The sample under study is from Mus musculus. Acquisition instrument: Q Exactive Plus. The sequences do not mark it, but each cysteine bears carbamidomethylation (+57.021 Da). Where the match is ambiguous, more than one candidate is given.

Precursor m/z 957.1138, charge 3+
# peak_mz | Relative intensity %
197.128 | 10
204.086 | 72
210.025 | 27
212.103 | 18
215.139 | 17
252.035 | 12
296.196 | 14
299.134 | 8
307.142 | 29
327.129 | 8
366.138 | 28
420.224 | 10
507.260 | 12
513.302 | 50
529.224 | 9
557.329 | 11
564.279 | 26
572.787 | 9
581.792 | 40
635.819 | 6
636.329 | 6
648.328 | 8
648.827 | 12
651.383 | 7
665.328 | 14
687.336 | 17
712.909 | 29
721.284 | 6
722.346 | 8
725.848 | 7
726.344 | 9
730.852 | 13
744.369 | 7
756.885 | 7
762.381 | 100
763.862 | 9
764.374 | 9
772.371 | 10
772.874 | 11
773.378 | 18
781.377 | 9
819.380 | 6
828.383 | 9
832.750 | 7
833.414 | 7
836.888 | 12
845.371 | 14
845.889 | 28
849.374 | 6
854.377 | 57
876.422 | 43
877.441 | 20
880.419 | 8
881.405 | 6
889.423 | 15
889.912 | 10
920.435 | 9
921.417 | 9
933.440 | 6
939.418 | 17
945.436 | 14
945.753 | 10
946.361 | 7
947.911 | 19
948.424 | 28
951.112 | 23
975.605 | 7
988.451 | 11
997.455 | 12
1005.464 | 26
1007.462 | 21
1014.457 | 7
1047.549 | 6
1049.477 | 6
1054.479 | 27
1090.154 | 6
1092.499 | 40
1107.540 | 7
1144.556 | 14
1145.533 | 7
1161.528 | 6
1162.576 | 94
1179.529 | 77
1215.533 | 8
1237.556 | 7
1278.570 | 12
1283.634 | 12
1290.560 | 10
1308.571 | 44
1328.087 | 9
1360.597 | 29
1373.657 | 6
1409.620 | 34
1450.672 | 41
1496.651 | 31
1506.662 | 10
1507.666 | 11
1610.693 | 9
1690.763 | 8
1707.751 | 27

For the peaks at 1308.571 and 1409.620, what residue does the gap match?
Peak-to-peak difference 101.049; matches threonine (T), residue mass 101.048.

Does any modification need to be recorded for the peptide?
No, none.

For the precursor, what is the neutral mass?
2868.320 Da, calculated as (m/z − 1.00728) × 3.

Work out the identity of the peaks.
197.13 is b2-H2O, 212.10 is int. PN, 215.14 is b2, 296.20 is b3-H2O, 299.13 is int. PNS, 307.14 is y2, 327.13 is int. DPN, 420.22 is y3, 507.26 is y4, 529.22 is int. PNSTE, 557.33 is b5, 564.28 is y5, 572.79 is b10-H2O^2+, 581.79 is b10^2+, 665.33 is y6, 687.34 is b12^2+, 722.35 is b13-NH3^2+, 730.85 is b13^2+, 744.37 is y7-H2O, 762.38 is y7, 772.37 is b14-H2O^2+, 772.87 is b14-NH3^2+, 773.38 is b14-NH3^2+ M+1, 781.38 is b14^2+, 836.89 is b15-H2O^2+, 845.37 is y16-H2O^2+, 854.38 is y16^2+, 876.42 is y8, 880.42 is b16-H2O^2+, 889.42 is b16^2+, 889.91 is b16^2+ M+1, 951.11 is precursor-H2O^3+, 997.46 is b18^2+, 1005.46 is y9, 1047.55 is b9, 1054.48 is b19^2+, 1092.50 is y10, 1144.56 is b10-H2O, 1161.53 is y11-H2O, 1162.58 is b10, 1179.53 is y11, 1278.57 is y23^2+, 1290.56 is y12-H2O, 1308.57 is y12, 1328.09 is y24^2+, 1373.66 is b12, 1409.62 is y13, 1496.65 is y14, 1610.69 is y15, 1707.75 is y16

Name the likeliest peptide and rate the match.
LTVKDKTCTDPNSTESSENPTGSLCK, high, 99%

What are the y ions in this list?
y2, y3, y4, y5, y6, y7, y8, y9, y10, y11, y12, y13, y14, y15, y16, y23 and y24.